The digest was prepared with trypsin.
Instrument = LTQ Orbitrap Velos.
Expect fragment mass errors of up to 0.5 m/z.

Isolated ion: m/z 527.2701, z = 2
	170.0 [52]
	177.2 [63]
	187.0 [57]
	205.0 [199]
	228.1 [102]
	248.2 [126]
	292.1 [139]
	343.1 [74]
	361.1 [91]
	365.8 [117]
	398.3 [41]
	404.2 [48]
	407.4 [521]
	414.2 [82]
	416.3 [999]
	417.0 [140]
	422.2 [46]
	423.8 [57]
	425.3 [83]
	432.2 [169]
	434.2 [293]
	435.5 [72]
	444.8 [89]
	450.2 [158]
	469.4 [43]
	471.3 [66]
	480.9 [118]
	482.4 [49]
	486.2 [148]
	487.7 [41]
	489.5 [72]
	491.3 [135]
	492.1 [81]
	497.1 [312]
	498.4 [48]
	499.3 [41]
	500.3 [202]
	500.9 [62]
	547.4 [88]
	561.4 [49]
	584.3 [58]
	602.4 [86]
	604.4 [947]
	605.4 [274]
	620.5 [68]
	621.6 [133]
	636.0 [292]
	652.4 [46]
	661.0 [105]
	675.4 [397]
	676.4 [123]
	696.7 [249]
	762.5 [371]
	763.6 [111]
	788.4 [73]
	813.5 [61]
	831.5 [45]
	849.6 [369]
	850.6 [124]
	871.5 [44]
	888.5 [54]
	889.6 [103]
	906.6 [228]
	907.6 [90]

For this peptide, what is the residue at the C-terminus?
The residue is lysine (K).

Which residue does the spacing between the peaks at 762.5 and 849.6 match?
Delta = 87.1; match: serine (S) (residue mass 87.0).

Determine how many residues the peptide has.
10 residues.

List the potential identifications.
FGSSAGLWTK
Probability: 99%

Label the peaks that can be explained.
248.2: y2 +TK, 434.2: y3 +W, 547.4: y4 +L, 604.4: y5 +G, 675.4: y6 +A, 762.5: y7 +S, 849.6: y8 +S, 425.3: y8++, 906.6: y9 +G, 205.0: b2 +FG, 292.1: b3 +S, 450.2: b5 +SA, 831.5: y8-H2O, 888.5: y9-H2O, 361.1: b4-H2O, 432.2: b5-H2O, 602.4: b7-H2O, 788.4: b8-H2O, 177.2: a2, 422.2: a5, 416.3: y3-H2O or y8-H2O++, 605.4: y5 M+1, 676.4: y6 M+1, 763.6: y7 M+1, 850.6: y8 M+1, 907.6: y9 M+1

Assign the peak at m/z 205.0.
At m/z 205.0 the ion is b2, which denotes the first 2 residues (FG), charge 1+.